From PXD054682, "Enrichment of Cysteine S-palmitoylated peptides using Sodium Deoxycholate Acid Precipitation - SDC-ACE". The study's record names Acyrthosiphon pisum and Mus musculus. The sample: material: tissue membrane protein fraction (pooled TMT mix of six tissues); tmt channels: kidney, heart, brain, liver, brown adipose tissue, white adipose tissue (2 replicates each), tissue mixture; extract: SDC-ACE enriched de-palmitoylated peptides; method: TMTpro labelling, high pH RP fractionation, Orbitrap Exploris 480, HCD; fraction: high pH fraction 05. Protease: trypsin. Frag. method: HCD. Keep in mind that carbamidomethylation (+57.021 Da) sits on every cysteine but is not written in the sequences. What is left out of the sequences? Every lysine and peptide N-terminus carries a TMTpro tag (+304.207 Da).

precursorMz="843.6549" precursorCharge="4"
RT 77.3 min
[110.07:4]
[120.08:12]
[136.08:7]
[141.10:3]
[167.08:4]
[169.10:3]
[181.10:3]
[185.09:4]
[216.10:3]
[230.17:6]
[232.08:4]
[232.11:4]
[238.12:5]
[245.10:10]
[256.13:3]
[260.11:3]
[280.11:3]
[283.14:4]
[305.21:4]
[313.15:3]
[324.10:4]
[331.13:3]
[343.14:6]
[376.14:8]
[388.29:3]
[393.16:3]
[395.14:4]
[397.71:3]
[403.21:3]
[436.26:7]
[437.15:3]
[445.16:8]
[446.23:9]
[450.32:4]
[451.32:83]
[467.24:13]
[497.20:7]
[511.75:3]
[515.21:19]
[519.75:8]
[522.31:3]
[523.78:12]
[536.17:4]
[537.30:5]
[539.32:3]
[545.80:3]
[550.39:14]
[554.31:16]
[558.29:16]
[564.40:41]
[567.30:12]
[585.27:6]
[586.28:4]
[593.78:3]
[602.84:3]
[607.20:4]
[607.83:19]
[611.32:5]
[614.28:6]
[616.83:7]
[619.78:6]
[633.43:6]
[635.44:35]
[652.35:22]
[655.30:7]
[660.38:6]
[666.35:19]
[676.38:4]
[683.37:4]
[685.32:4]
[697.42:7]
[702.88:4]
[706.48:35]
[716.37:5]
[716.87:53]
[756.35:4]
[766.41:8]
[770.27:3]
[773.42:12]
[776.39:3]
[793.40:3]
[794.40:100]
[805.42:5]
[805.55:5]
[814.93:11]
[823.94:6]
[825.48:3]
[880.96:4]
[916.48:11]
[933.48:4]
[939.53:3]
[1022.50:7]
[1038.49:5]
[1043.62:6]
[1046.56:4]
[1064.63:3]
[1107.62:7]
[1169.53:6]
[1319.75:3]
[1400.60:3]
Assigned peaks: {"136.08": "immonium Y", "167.08": "int(PS-H2O)", "185.09": "int(PS)", "216.10": "int(SAG)", "232.08": "int(CA)", "232.11": "int(CV-CO)", "238.12": "int(PSA-H2O)", "245.10": "int(PM[Oxidation])", "256.13": "int(PSA)", "260.11": "int(CV)", "305.21": "tag ion", "313.15": "int(PSAG)", "324.10": "int(YC)", "331.13": "int(AGSD)", "376.14": "int(PM[Oxidation]M)", "395.14": "int(CAY)", "436.26": "b1", "451.32": "y1", "515.21": "int(PSAGSD)", "536.17": "int(PM[Oxidation]MC)", "537.30": "b2", "564.40": "y2", "607.20": "int(PM[Oxidation]MCA)", "635.44": "y3", "660.38": "y11++", "666.35": "b3", "706.48": "y4", "766.41": "a4", "770.27": "int(PM[Oxidation]MCAY)", "776.39": "b4-H2O", "794.40": "b4", "805.55": "y5", "1038.49": "b6", "1064.63": "y8", "1169.53": "b7", "1319.75": "y11", "1400.60": "b9"}
Putative peptide: MTEQPM[Oxidation]MCAYCVTEPSAGSDVAAIK (possible); alternatively MTEQPMM[Oxidation]CAYCVTEPSAGSDVAAIK (possible)
Localization is not certain.
Apparently also in the isolation window: AYHEQLSVAEITNACFEPANQM[Oxidation]VK, charge 4, m/z 844.43; its peaks: b2 539.32, y2 550.39, b3 676.38, y3 697.42, b4 805.42, y4 825.48, b5 933.48, y5 939.53, b6 1046.56, y7 1107.62